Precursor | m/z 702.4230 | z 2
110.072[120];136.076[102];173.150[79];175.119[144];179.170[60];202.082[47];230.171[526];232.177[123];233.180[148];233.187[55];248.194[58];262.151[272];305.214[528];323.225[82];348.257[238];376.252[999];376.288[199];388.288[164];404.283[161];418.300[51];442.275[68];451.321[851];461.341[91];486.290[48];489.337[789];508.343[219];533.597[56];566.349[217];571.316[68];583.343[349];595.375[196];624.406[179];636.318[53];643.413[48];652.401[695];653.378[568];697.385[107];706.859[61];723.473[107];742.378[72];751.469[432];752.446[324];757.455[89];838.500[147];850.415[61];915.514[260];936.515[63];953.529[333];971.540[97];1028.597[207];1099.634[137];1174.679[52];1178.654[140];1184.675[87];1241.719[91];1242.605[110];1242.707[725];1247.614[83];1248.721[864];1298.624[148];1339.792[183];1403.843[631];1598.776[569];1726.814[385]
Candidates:
  [+304.2071]-ALYVSDK[+304.2071] (0.99)
Monoisotopic mass: 1402.8317 Da; Precursor error: -0.2 ppm; Explained intensity: 51%; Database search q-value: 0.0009; Protein's organism: Homo sapiens; Residues the ladder does not order: none
Annotation: 451.321 -> y1 | 566.349 -> y2 | 653.378 -> y3 | 752.446 -> y4 | 915.514 -> y5 | 1028.597 -> y6 | 376.252 -> b1 | 489.337 -> b2 | 652.401 -> b3 | 751.469 -> b4 | 838.500 -> b5 | 953.529 -> b6 | 348.257 -> a1 | 461.341 -> a2 | 624.406 -> a3 | 723.473 -> a4 | 1403.843 -> precursor | 136.076 -> imm. Y | 305.214 -> whole tag

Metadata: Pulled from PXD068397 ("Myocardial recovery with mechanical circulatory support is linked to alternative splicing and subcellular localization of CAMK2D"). The material is from Homo sapiens. Digestion of the proteins employed trypsin. Data were collected on Q Exactive HF-X. Fragments with a clear isotope pattern were recalculated as singly charged ions.